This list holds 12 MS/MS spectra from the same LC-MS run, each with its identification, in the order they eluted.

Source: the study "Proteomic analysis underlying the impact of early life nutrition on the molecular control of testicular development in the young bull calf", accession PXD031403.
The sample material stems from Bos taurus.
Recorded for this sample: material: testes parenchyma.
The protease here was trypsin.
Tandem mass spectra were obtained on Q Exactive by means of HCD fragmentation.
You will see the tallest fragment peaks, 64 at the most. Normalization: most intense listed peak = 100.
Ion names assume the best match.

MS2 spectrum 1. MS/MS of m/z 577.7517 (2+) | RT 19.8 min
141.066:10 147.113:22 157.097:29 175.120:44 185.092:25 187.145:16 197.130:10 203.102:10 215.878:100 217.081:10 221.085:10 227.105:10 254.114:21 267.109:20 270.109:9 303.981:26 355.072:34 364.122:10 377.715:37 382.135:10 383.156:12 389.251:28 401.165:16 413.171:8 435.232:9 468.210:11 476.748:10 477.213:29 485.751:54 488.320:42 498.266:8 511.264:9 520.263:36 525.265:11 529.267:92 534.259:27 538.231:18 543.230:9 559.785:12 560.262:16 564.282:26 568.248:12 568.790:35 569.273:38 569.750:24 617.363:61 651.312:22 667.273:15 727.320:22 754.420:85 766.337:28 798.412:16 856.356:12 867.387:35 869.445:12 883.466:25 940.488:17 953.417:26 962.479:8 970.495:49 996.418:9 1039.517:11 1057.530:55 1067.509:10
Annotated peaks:
  175.12 y1 +R
  564.28 y4 +PYE
  651.31 y5 +S
  766.34 y6 +D
  867.39 y7 +T
  996.42 y8 +E
  141.07 b2-H2O
  270.11 b3-H2O
Peptide call: ASETDSPYER
How sure: good
Competing matches: none
Modifications: none
Mass error: +0.1 ppm
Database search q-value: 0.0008
Organism: Bos taurus
Precursor neutral mass: 1153.489 Da

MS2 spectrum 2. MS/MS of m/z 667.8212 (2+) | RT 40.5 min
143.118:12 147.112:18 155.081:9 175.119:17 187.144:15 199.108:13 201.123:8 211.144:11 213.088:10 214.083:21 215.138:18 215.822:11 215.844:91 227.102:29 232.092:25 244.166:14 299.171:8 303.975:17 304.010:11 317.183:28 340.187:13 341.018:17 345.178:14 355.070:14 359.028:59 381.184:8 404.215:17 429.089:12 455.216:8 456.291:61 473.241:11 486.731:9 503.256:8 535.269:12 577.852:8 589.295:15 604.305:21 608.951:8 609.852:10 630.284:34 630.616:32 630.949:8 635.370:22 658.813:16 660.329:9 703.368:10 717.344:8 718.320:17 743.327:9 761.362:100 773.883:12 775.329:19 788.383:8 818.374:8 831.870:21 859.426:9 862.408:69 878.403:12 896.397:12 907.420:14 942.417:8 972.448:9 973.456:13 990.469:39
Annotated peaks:
  175.12 y1 +R
  535.27 y4 +C(cam)LS
  761.36 y6 +PE
  381.18 y6++
  862.41 y7 +T
  990.47 y8 +Q
  232.09 b3 +SSG
  345.18 b4 +L
  473.24 b5 +Q
  972.45 y8-H2O
  973.46 y8-NH3
  486.73 y8-H2O++
  214.08 b3-H2O
  317.18 a4
  658.81 prec-H2O++
  299.17 int(GLQ)
Peptide call: SSGLQTPEC(cam)LSR
How sure: firm
Competing matches: none
Modifications: carbamidomethylation on C9
Mass error: -1.3 ppm
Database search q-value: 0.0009
Organism: Bos taurus
Precursor neutral mass: 1333.628 Da

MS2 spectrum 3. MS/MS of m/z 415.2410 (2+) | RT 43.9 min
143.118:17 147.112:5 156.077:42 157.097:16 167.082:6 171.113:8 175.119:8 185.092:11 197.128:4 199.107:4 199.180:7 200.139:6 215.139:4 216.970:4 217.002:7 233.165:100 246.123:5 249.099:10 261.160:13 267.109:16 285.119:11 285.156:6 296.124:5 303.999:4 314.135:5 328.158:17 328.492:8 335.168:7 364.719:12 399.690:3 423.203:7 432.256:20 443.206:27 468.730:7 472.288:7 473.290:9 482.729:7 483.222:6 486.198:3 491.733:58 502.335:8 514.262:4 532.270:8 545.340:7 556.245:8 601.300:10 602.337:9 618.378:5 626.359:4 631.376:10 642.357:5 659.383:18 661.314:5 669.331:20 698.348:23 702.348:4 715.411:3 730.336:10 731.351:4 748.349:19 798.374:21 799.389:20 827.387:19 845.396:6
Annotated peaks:
  175.12 y1 +R
  502.34 y4 +LTL
  631.38 y5 +E
  364.72 y6++ +P
  199.11 b2 +TP
  171.11 a2
Peptide call: TPELTLR
How sure: good
Competing matches: none
Modifications: none
Mass error: -3.7 ppm
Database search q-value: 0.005
Precursor neutral mass: 828.467 Da

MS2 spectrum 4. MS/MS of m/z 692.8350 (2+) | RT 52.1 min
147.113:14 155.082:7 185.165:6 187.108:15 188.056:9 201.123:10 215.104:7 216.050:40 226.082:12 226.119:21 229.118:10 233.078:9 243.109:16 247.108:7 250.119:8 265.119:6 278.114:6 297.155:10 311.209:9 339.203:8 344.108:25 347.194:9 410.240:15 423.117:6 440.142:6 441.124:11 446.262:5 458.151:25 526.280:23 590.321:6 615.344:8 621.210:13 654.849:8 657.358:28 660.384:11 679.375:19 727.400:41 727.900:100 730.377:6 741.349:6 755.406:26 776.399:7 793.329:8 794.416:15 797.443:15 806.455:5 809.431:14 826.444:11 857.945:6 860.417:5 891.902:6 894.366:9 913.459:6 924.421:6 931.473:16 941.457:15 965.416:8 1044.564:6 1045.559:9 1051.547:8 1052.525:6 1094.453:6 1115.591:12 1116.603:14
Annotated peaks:
  147.11 y1 +K
  741.35 y6
  941.46 y8 +SL
  215.10 b2 +DV
  924.42 y8-NH3
  187.11 a2
Peptide call: DVTQSLENYTSK
How sure: good
Competing matches: none
Modifications: none
Mass error: +2.6 ppm
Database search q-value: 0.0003
Organism: Bos taurus
Precursor neutral mass: 1383.655 Da

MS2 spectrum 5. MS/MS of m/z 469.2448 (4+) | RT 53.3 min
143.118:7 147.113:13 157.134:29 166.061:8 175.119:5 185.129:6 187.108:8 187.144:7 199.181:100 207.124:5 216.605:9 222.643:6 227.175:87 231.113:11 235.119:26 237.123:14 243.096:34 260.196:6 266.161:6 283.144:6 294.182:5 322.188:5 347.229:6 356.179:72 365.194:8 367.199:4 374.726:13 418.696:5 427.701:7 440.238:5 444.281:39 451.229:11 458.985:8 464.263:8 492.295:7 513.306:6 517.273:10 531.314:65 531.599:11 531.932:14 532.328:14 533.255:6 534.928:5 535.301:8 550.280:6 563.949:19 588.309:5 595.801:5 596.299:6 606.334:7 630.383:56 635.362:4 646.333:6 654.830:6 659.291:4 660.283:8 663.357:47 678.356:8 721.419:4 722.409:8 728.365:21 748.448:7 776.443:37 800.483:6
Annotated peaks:
  147.11 y1 +K
  440.24 y7++
  654.83 y12++
  728.37 y13++ +F
  531.60 y14+++ +H
  563.95 y15+++ +P
  185.13 b2 +AI
  157.13 a2
  531.93 y14+++ 13C
Peptide call: AIPHFTAAADAFKDDRK
How sure: good
Competing matches: none
Modifications: none
Mass error: +1.0 ppm
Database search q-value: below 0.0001
Organism: Bos taurus
Precursor neutral mass: 1872.950 Da
Likely co-fragmented peptide: LNHVAAGLVSPSLK [z=3] - y2 260.20, y3 347.23, b3 365.19, y4 444.28, b4 464.26, y5 531.31, b5 535.30, b6 606.33, y6 630.38, b7 663.36, b8 776.44, y8 800.48

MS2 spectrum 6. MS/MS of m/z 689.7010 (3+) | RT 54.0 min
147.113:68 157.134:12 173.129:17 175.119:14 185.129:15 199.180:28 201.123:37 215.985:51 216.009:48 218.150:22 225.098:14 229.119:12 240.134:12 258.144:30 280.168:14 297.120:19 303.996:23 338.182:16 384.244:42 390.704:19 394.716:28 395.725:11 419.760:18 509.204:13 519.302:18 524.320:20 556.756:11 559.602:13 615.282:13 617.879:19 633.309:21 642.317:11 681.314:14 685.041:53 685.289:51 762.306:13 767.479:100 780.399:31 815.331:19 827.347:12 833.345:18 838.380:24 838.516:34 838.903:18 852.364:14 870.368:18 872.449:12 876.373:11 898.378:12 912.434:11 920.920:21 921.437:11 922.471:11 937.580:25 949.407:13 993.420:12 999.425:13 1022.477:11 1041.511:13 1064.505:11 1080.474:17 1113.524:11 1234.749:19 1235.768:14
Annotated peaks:
  147.11 y1 +K
  767.48 y7
  384.24 y7++
  838.52 y8 +A
  419.76 y8++
  937.58 y9 +V
  1234.75 y12 +PSL
  617.88 y12++
  762.31 b7
  833.35 b8 +A
  297.12 b3-NH3
  815.33 b8-H2O
  999.43 b10-H2O
  240.13 int(APA)
  524.32 int(PALNK)
Peptide call: QGQETAM(ox)APSLVAPALNKPK
How sure: good
Competing matches: none
Modifications: oxidation on M7
Mass error: -0.9 ppm
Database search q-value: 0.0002
Organism: Bos taurus
Precursor neutral mass: 2066.081 Da

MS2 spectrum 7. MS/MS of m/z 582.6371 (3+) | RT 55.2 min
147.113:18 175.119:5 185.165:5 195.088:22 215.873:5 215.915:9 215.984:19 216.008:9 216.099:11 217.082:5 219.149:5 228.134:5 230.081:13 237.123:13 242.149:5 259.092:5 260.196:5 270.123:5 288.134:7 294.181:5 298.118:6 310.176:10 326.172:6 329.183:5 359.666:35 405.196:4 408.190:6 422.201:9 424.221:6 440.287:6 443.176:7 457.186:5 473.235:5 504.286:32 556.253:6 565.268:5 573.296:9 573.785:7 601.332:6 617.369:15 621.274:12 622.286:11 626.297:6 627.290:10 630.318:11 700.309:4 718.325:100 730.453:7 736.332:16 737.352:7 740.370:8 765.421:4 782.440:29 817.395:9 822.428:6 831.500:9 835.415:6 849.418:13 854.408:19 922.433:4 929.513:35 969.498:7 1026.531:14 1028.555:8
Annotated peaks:
  147.11 y1 +K
  405.20 y3 +EE
  621.27 y5 +SE
  718.33 y6 +P
  359.67 y6++
  817.40 y7 +V
  216.10 b2 +TN
  329.18 b3 +L
  782.44 b7
  929.51 b8 +F
  700.31 y6-H2O
  765.42 b7-NH3
  326.17 int(PEV)
  443.18 int(PSEE)
Peptide call: TNLKPEVFVPSEEEK
How sure: firm
Competing matches: none
Modifications: none
Mass error: +0.7 ppm
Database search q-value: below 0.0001
Organism: Bos taurus
Precursor neutral mass: 1744.889 Da
Likely co-fragmented peptide: HGFDVALNYK [z=2] - b2 195.09, y2 310.18, y3 424.22, b4 457.19, b5 556.25, b6 627.29, b7 740.37, y9 1026.53

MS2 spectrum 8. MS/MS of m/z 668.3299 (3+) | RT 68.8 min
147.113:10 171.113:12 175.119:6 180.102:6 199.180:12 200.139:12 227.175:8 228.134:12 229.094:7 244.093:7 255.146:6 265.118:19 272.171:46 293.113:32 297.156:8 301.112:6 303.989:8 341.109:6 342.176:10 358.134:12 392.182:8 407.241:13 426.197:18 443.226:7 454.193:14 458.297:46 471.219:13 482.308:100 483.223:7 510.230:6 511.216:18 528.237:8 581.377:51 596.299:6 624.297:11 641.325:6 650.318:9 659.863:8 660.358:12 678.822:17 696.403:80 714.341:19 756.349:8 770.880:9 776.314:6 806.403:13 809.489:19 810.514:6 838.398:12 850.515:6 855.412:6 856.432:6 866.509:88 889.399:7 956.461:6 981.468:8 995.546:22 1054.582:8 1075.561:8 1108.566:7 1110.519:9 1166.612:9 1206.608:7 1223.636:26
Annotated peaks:
  147.11 y1 +K
  776.31 y6
  889.40 y7 +L
  650.32 y11++
  678.82 y12++ +G
  714.34 y13++ +A
  770.88 y14++ +L
  806.40 y15++ +A
  293.11 b2 +YE
  392.18 b3 +V
  200.14 y2-H2O
  265.12 a2
Peptide call: YEVALAGPALELHNC(cam)M(ox)AK
How sure: good
Competing matches: none
Modifications: carbamidomethylation on C15 and oxidation on M16
Mass error: +1.3 ppm
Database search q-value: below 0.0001
Organism: Bos taurus
Precursor neutral mass: 2001.968 Da
Likely co-fragmented peptide: IGGNEGIDVPIPR [z=2] - b2 171.11, y1 175.12, b3 228.13, y2 272.17, b4 342.18, b5 471.22, y4 482.31, y5 581.38, b7 641.33, y6 696.40, b8 756.35, y7 809.49, y8 866.51, y9 995.55, y11 1166.61, y12 1223.64

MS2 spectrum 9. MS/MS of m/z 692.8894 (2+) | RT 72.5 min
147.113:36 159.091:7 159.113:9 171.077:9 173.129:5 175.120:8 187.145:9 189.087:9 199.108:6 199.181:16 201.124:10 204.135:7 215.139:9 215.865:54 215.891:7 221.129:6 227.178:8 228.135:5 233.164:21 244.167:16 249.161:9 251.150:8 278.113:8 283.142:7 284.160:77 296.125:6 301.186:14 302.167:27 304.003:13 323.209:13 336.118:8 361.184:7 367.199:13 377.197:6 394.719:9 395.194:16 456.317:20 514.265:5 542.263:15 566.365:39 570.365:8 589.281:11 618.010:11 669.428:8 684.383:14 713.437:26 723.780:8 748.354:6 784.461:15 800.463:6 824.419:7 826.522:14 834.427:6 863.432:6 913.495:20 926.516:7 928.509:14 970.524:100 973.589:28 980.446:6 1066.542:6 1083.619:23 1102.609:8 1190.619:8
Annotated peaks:
  147.11 y1 +K
  456.32 y4 +PLV
  570.37 y5 +N
  669.43 y6 +V
  784.46 y7 +D
  913.50 y8 +E
  970.52 y9 +G
  1083.62 y10 +I
  189.09 b2 +ST
  302.17 b3 +L
  171.08 b2-H2O
  284.16 b3-H2O
  684.38 prec-NH3++
Peptide call: STLIGEDVNPLVK
How sure: firm
Competing matches: none
Modifications: none
Mass error: +2.4 ppm
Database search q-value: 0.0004
Organism: Bos taurus
Precursor neutral mass: 1383.764 Da

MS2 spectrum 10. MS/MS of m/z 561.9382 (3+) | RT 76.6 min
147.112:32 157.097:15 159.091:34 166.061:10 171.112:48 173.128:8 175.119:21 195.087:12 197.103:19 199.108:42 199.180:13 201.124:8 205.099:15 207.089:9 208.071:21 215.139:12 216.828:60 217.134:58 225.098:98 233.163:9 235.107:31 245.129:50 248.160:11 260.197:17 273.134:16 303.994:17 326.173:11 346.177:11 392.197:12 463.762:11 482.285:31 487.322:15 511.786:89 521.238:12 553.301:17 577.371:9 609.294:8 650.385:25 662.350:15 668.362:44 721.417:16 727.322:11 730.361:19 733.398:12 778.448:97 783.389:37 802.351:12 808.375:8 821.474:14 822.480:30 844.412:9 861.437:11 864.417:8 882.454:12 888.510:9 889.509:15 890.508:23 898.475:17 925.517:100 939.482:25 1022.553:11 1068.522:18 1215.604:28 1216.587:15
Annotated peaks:
  175.12 y1 +R
  482.29 y4 +GHI
  668.36 y5 +W
  783.39 y6 +D
  392.20 y6++
  882.45 y7 +V
  939.48 y8 +G
  1068.52 y9 +E
  730.36 y12++ +PFF
  225.10 b2 +SH
  802.35 b7
  326.17 y5-NH3++
  207.09 b2-H2O
  727.32 b6-H2O
  197.10 a2
  521.24 int(PFFE)
  159.09 imm(W)
Peptide call: SHPFFEGVDWGHIR
How sure: firm
Competing matches: none
Modifications: none
Mass error: -1.5 ppm
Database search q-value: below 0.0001
Organism: Bos taurus
Precursor neutral mass: 1682.793 Da
Likely co-fragmented peptide: TPFGAYGGLLK [z=2] - y1 147.11, b2 199.11, y2 260.20, b3 346.18, y5 487.32, y6 650.39, y8 778.45, y9 925.52

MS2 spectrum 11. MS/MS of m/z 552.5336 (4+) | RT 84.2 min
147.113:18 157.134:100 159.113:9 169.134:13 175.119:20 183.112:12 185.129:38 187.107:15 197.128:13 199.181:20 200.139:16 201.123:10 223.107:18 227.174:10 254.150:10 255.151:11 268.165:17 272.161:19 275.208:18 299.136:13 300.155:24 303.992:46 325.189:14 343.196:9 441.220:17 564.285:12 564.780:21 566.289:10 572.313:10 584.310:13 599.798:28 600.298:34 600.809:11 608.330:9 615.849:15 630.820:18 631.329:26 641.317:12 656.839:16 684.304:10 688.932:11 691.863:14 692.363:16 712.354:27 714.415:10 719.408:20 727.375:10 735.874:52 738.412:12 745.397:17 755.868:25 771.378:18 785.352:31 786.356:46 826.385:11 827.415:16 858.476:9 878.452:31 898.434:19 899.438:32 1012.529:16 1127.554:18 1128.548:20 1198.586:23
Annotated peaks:
  147.11 y1 +K
  275.21 y2 +K
  608.33 y5 +GFE
  745.40 y6 +H
  858.48 y7 +L
  630.82 y10++ +SEW
  712.35 y11++ +Y
  755.87 y12++ +S
  641.32 y16+++
  187.11 b2 +VS
  584.31 b6
  727.38 y6-H2O
  268.17 b3-H2O
  566.29 b6-H2O
  159.11 a2
Peptide call: VSVPSNLSYSEWLHGFEKK
How sure: firm
Competing matches: none
Modifications: none
Mass error: -0.3 ppm
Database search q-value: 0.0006
Organism: Bos taurus
Precursor neutral mass: 2206.105 Da
Likely co-fragmented peptide: ALSAIADLLTNEHER [z=3] - y1 175.12, b2 185.13, b3 272.16, b4 343.20, y3 441.22, y5 684.30, y6 785.35, y7 898.43

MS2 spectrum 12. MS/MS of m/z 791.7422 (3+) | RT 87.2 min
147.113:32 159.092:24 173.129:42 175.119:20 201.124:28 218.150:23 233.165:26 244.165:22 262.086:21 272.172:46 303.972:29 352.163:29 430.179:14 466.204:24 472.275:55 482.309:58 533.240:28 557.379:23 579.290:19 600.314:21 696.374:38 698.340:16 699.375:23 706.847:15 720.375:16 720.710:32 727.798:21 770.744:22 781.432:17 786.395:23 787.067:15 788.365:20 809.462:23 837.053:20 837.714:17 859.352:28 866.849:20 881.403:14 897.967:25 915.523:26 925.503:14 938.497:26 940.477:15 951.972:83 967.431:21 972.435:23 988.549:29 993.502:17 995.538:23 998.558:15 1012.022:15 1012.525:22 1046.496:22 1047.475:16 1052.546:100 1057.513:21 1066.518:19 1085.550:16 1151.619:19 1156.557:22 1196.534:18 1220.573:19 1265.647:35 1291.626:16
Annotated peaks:
  175.12 y1 +R
  557.38 y5
  915.52 y9
  600.31 y11++ +HM(ox)
  897.97 y16++
  720.38 y19+++ +HNI
  352.16 b3 +DVH
  466.20 b4 +N
  579.29 b5 +I
  998.56 y10-CH4SO
  1057.51 b9-H2O
  720.71 y19+++ 13C
Peptide call: DVHNIYGLYVHM(ox)ATADGLVLR
How sure: good
Competing matches: none
Modifications: oxidation on M12
Mass error: +4.2 ppm
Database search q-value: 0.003
Organism: Bos taurus
Precursor neutral mass: 2372.205 Da
Likely co-fragmented peptide: AM(ox)DPEAEVLLAYEM(ox)NGQPLPR [z=3] - y2 272.17, y4 482.31, y7 781.43, b8 859.35, b9 972.44, b11 1156.56, y10 1220.57